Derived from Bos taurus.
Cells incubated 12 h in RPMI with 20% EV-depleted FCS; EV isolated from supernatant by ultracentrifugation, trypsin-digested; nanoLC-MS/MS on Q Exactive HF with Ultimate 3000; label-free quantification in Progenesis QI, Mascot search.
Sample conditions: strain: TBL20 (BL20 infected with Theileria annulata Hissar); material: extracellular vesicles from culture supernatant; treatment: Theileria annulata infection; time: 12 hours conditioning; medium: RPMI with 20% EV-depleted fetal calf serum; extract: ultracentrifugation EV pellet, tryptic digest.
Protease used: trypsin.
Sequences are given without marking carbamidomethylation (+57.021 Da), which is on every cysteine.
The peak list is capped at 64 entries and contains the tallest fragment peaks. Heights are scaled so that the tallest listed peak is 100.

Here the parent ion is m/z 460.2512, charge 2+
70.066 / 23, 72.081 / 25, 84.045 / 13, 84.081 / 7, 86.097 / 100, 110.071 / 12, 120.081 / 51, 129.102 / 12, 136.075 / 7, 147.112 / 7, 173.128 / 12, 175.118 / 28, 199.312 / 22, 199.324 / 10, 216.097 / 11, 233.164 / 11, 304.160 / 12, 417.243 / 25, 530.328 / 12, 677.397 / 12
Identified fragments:
y1: 175.118
y2: 304.160
y3: 417.243
y4: 530.328
y5: 677.397
imm. E-H2O: 84.045
imm. L/I: 86.097
imm. F: 120.081
Match: QNFLLER (prob. 0.99)
Mods: none | Formula: C41H66N12O12 | Mass error: -4.9 ppm | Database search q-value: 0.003 | Protein match: Cysteine--tRNA ligase, cytoplasmic (CARS1, A0AAF6DLF4) | Order taken from the database: Q1-N2